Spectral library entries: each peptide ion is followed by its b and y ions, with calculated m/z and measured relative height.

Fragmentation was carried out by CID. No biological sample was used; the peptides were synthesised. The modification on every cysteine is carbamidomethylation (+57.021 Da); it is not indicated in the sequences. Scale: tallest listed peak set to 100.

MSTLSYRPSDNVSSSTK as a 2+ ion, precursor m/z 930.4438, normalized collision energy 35
320.127, 4 [b3]
335.193, 7 [y3]
419.201, 4 [y8²⁺]
422.225, 11 [y4]
433.212, 1 [b4]
509.257, 24 [y5]
511.243, 1 [y10²⁺]
512.250, 1 [b9²⁺]
520.244, 3 [b5]
569.763, 1 [b10²⁺]
589.294, 2 [y11²⁺]
608.325, 35 [y6]
626.785, 2 [b11²⁺]
676.319, 8 [b12²⁺]
683.307, 3 [b6]
714.342, 10 [y13²⁺]
722.368, 69 [y7]
763.351, 1 [b14²⁺]
770.884, 7 [y14²⁺]
821.408, 17 [y15²⁺]
837.395, 9 [y8]
839.408, 50 [b7]
857.391, 45 [b16²⁺]
864.924, 10 [y16²⁺]
924.427, 1 [y9]
936.461, 1 [b8]
1021.480, 42 [y10]
1023.493, 6 [b9]
1138.520, 100 [b10]
1177.581, 13 [y11]
1252.563, 30 [b11]
1340.644, 6 [y12]
1351.631, 28 [b12]
1427.676, 13 [y13]
1438.663, 20 [b13]
1525.695, 14 [b14]
1540.760, 1 [y14]
1612.727, 11 [b15]
1641.808, 1 [y15]
1713.775, 9 [b16]
1728.840, 1 [y16]

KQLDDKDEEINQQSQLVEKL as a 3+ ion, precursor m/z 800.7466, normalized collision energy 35
243.140, 2 [b4²⁺]
257.161, 1 [b2]
260.197, 8 [y2]
301.200, 1 [y5²⁺]
365.229, 1 [y6²⁺]
370.245, 4 [b3]
389.239, 16 [y3]
422.214, 2 [b7²⁺]
485.272, 13 [b4]
488.308, 17 [y4]
551.257, 5 [b9²⁺]
593.825, 13 [y10²⁺]
600.299, 14 [b5]
601.392, 16 [y5]
607.799, 8 [b10²⁺]
650.367, 4 [y11²⁺]
664.820, 10 [b11²⁺]
728.394, 14 [b6]
728.849, 14 [b12²⁺]
729.451, 19 [y6]
779.410, 7 [y13²⁺]
792.879, 6 [b13²⁺]
816.483, 27 [y7]
836.395, 7 [b14²⁺]
836.923, 7 [y14²⁺]
843.421, 8 [b7]
900.424, 27 [b15²⁺]
900.971, 27 [y15²⁺]
944.541, 22 [y8]
956.966, 43 [b16²⁺]
958.484, 31 [y16²⁺]
972.463, 5 [b8]
1006.500, 90 [b17²⁺]
1015.997, 8 [y17²⁺]
1071.021, 100 [b18²⁺]
1072.540, 70 [y18²⁺]
1072.600, 70 [y9]
1101.506, 9 [b9]
1135.069, 9 [b19²⁺]
1136.569, 49 [y19²⁺]
1186.643, 24 [y10]
1214.590, 14 [b10]
1299.727, 5 [y11]
1328.633, 4 [b11]
1428.769, 1 [y12]
1456.691, 1 [b12]
1557.812, 1 [y13]
1584.750, 1 [b13]
1671.782, 1 [b14]
1672.839, 1 [y14]
1800.934, 1 [y15]

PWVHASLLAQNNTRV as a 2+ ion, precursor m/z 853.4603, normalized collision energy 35
274.187, 4 [y2]
284.139, 17 [b2]
375.235, 6 [y3]
383.208, 16 [b3]
396.214, 1 [b7²⁺]
458.254, 1 [y8²⁺]
488.274, 1 [b9²⁺]
489.278, 5 [y4]
520.267, 18 [b4]
552.303, 1 [b10²⁺]
558.312, 1 [y10²⁺]
591.304, 40 [b5]
603.321, 33 [y5]
609.325, 3 [b11²⁺]
662.360, 39 [y12²⁺]
666.346, 2 [b12²⁺]
678.336, 17 [b6]
711.894, 21 [y13²⁺]
731.379, 42 [y6]
791.420, 37 [b7]
794.921, 93 [b14²⁺]
802.417, 99 [y7]
804.934, 18 [y14²⁺]
904.504, 57 [b8]
915.501, 65 [y8]
975.541, 31 [b9]
1028.585, 35 [y9]
1103.600, 22 [b10]
1115.617, 100 [y10]
1186.654, 78 [y11]
1217.643, 7 [b11]
1323.713, 63 [y12]
1331.686, 4 [b12]
1422.781, 14 [y13]
1432.733, 5 [b13]

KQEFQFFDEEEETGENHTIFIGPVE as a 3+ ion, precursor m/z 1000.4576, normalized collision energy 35
331.169, 1 [b5²⁺]
344.182, 1 [y3]
386.203, 1 [b3]
401.203, 11 [y4]
478.237, 1 [b7²⁺]
514.287, 3 [y5]
533.272, 1 [b4]
600.272, 1 [b9²⁺]
628.320, 1 [y11²⁺]
661.330, 5 [b5]
661.356, 5 [y6]
664.793, 1 [b10²⁺]
707.354, 1 [y13²⁺]
729.315, 1 [b11²⁺]
774.440, 1 [y7]
793.836, 1 [b12²⁺]
808.399, 1 [b6]
836.397, 1 [y15²⁺]
844.360, 1 [b13²⁺]
875.487, 1 [y8]
900.918, 1 [y16²⁺]
937.392, 1 [b15²⁺]
955.467, 1 [b7]
965.439, 1 [y17²⁺]
994.413, 1 [b16²⁺]
1012.546, 1 [y9]
1062.943, 1 [b17²⁺]
1070.494, 1 [b8]
1096.487, 1 [y19²⁺]
1113.467, 1 [b18²⁺]
1126.589, 1 [y10]
1170.009, 21 [b19²⁺]
1170.021, 21 [y20²⁺]
1199.537, 1 [b9]
1243.543, 18 [b20²⁺]
1255.632, 1 [y11]
1300.085, 100 [b21²⁺]
1307.585, 1 [y22²⁺]
1312.653, 1 [y12]
1328.579, 12 [b10]
1328.596, 12 [b22²⁺]
1413.701, 1 [y13]
1426.656, 1 [b24²⁺]
1436.135, 1 [y24²⁺]
1457.622, 1 [b11]
1586.665, 1 [b12]
1671.786, 1 [y15]
1687.712, 1 [b13]
1744.734, 1 [b14]
1800.829, 1 [y16]
1873.776, 1 [b15]

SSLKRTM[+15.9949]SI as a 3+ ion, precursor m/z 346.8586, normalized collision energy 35
132.102, 7 [y1]
175.071, 19 [b2]
208.629, 1 [b4²⁺]
219.134, 6 [y2]
286.679, 1 [b5²⁺]
288.155, 2 [b3]
312.163, 1 [y5²⁺]
337.203, 3 [b6²⁺]
366.169, 1 [y3]
376.210, 4 [y6²⁺]
410.721, 23 [b7²⁺]
416.250, 1 [b4]
432.752, 86 [y7²⁺]
454.237, 100 [b8²⁺]
467.217, 9 [y4]
476.268, 34 [y8²⁺]
623.318, 1 [y5]
751.413, 1 [y6]

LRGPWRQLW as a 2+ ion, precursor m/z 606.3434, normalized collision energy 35
205.097, 50 [y1]
270.192, 18 [b2]
318.181, 10 [y2]
327.214, 5 [b3]
383.727, 30 [b6²⁺]
424.267, 6 [b4]
443.240, 6 [y6²⁺]
446.240, 10 [y3]
447.756, 44 [b7²⁺]
471.751, 24 [y7²⁺]
504.299, 100 [b8²⁺]
549.801, 22 [y8²⁺]
602.341, 1 [y4]
610.346, 4 [b5]
766.447, 10 [b6]
788.420, 12 [y5]
885.473, 8 [y6]
894.506, 3 [b7]
942.494, 62 [y7]
1007.590, 64 [b8]

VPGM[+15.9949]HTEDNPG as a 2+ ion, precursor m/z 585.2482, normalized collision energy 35
173.092, 25 [y2]
197.128, 1 [b2]
254.150, 1 [b3]
287.135, 5 [y3]
320.150, 1 [b6²⁺]
385.159, 1 [y7²⁺]
401.185, 1 [b4]
402.162, 2 [y4]
442.184, 2 [b8²⁺]
458.677, 1 [y8²⁺]
487.188, 1 [y9²⁺]
499.206, 23 [b9²⁺]
531.205, 3 [y5]
535.714, 22 [y10²⁺]
538.244, 5 [b5]
547.732, 20 [b10²⁺]
632.252, 3 [y6]
639.292, 3 [b6]
768.334, 5 [b7]
769.311, 3 [y7]
883.361, 16 [b8]
916.346, 1 [y8]
973.368, 3 [y9]
997.404, 100 [b9]
1070.421, 1 [y10]

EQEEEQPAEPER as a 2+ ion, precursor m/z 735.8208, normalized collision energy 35
258.108, 2 [b2]
304.162, 1 [y2]
349.677, 1 [y6²⁺]
387.151, 4 [b3]
401.214, 86 [y3]
413.706, 1 [y7²⁺]
478.228, 1 [y8²⁺]
516.194, 3 [b4]
530.257, 14 [y4]
542.749, 1 [y9²⁺]
601.294, 2 [y5]
607.270, 2 [y10²⁺]
645.236, 5 [b5]
671.299, 6 [y11²⁺]
698.347, 100 [y6]
773.295, 20 [b6]
826.405, 19 [y7]
870.348, 1 [b7]
941.385, 5 [b8]
955.448, 7 [y8]
1070.427, 42 [b9]
1084.491, 5 [y9]
1167.480, 1 [b10]
1213.533, 6 [y10]
1296.523, 2 [b11]
1341.592, 1 [y11]

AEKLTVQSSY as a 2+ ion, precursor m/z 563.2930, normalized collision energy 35
182.081, 30 [y1]
201.087, 11 [b2]
269.113, 26 [y2]
329.182, 14 [b3]
356.145, 50 [y3]
385.724, 6 [b7²⁺]
429.240, 4 [b8²⁺]
442.266, 48 [b4]
472.756, 26 [b9²⁺]
484.204, 88 [y4]
527.774, 3 [y9²⁺]
543.314, 59 [b5]
583.272, 40 [y5]
642.382, 100 [b6]
684.320, 35 [y6]
770.441, 96 [b7]
797.404, 33 [y7]
857.473, 35 [b8]
925.499, 31 [y8]
944.505, 54 [b9]
1054.542, 1 [y9]

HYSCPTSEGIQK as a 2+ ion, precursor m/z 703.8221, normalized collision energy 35
275.171, 3 [y2]
301.130, 54 [b2]
331.179, 1 [y6²⁺]
381.703, 1 [y7²⁺]
388.162, 5 [b3]
388.255, 5 [y3]
430.230, 1 [y8²⁺]
445.277, 14 [y4]
510.198, 7 [b9²⁺]
510.245, 7 [y9²⁺]
548.192, 11 [b4]
553.761, 1 [y10²⁺]
566.740, 1 [b10²⁺]
574.320, 3 [y5]
630.769, 1 [b11²⁺]
635.293, 7 [y11²⁺]
645.245, 1 [b5]
661.352, 6 [y6]
746.293, 3 [b6]
762.399, 2 [y7]
833.325, 3 [b7]
859.452, 39 [y8]
962.367, 12 [b8]
1019.389, 27 [b9]
1019.483, 27 [y9]
1106.515, 100 [y10]
1132.473, 15 [b10]
1260.531, 8 [b11]
1269.578, 18 [y11]

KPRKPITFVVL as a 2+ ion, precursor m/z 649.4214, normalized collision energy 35
226.155, 1 [b2]
231.170, 1 [y2]
304.206, 1 [b5²⁺]
330.239, 1 [y3]
360.748, 1 [b6²⁺]
382.256, 1 [b3]
411.271, 1 [b7²⁺]
477.307, 1 [y4]
484.806, 5 [b8²⁺]
510.351, 2 [b4]
534.340, 51 [b9²⁺]
578.355, 1 [y5]
583.874, 100 [b10²⁺]
585.374, 5 [y10²⁺]
607.404, 1 [b5]
691.439, 1 [y6]
720.488, 3 [b6]
788.492, 1 [y7]
821.536, 1 [b7]
916.587, 1 [y8]
968.604, 2 [b8]
1067.672, 2 [b9]
1072.688, 1 [y9]
1166.741, 1 [b10]
1169.740, 1 [y10]

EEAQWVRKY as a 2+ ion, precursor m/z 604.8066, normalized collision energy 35
182.081, 2 [y1]
259.092, 7 [b2]
283.176, 1 [y4²⁺]
310.176, 10 [y2]
330.130, 3 [b3]
376.216, 6 [y5²⁺]
440.245, 22 [y6²⁺]
450.222, 2 [b7²⁺]
458.188, 9 [b4]
466.277, 45 [y3]
475.764, 100 [y7²⁺]
514.270, 31 [b8²⁺]
540.285, 29 [y8²⁺]
565.346, 40 [y4]
644.267, 6 [b5]
743.336, 4 [b6]
751.425, 60 [y5]
879.484, 16 [y6]
899.437, 17 [b7]
950.521, 15 [y7]
1027.532, 4 [b8]
1079.563, 1 [y8]

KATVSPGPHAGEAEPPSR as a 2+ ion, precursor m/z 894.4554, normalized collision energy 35
262.151, 1 [y2]
301.187, 1 [b3]
359.204, 2 [y3]
400.255, 4 [b4]
438.240, 7 [b9²⁺]
456.257, 97 [y4]
457.222, 13 [y9²⁺]
487.287, 10 [b5]
525.752, 1 [y10²⁺]
574.278, 2 [y11²⁺]
584.340, 1 [b6]
585.299, 4 [y5]
602.789, 2 [y12²⁺]
641.362, 3 [b7]
651.315, 17 [y13²⁺]
656.336, 17 [y6]
666.831, 1 [b14²⁺]
694.831, 13 [y14²⁺]
738.414, 1 [b8]
744.365, 4 [y15²⁺]
763.884, 1 [b16²⁺]
785.379, 6 [y7]
794.889, 19 [y16²⁺]
830.408, 23 [y17²⁺]
842.400, 24 [y8]
875.473, 10 [b9]
913.437, 16 [y9]
946.510, 10 [b10]
1003.532, 2 [b11]
1050.496, 3 [y10]
1132.575, 15 [b12]
1147.549, 16 [y11]
1203.612, 5 [b13]
1204.571, 19 [y12]
1301.623, 100 [y13]
1332.654, 83 [b14]
1388.655, 32 [y14]
1429.707, 1 [b15]
1487.724, 3 [y15]
1526.760, 1 [b16]
1588.771, 2 [y16]
1613.792, 1 [b17]
1659.808, 1 [y17]